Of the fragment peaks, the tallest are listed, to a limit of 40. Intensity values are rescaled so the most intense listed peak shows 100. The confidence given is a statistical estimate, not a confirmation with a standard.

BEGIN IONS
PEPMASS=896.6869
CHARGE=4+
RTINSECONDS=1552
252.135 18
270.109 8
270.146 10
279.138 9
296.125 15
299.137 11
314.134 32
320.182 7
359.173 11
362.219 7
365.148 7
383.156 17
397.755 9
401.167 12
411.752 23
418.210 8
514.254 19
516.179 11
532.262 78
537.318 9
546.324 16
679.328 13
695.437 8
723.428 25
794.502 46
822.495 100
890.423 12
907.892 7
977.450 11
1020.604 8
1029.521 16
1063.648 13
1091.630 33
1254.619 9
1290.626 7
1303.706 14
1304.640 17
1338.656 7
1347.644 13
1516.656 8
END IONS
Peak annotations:
ion	m/z
internal-PTA-H2O	252.135
internal-PDG	270.109
internal-PTA	270.146
internal-PDT-H2O	296.125
internal-SPN	299.137
internal-PDT	314.134
y3	320.182
internal-PNF	359.173
b8++	362.219
internal-PDTS	401.167
b9++	411.752
y5-H2O	514.254
internal-PDGMN[+0.9840]	516.179
y5	532.262
b12-H2O++	537.318
b12++	546.324
y6	679.328
a8	695.437
b8	723.428
a9	794.502
b9	822.495
y8	890.423
y9	977.450
b11	1020.604
b12	1091.630
b27++	1254.619
b14	1303.706
b29-H2O++	1338.656
b29++	1347.644
Hits:
1) AKRAAPGAVPTAPDGMN[+0.9840]ASGSEGREAGVSPNFPDTSL [toss-up]
2) AKRAAPGAVPTAPDGMNASGSEGREAGVSPNFPDTSL via the M+1 peak [long shot]
The 1 Da shift has two readings: isotope or deamidation.
Measured neutral mass: 3582.718 Da

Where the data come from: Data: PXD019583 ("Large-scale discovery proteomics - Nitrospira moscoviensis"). Sampled organism(s): Nitrospira moscoviensis. The sample: strain: M-1; genome: NZ_CP011801.1; material: cells; medium: NOB mineral salts medium with nitrite; setting: membrane bioreactor, steady state; extract: membrane protein fraction (DDM solubilised). The digest was prepared with chymotrypsin. Instrument = Q Exactive.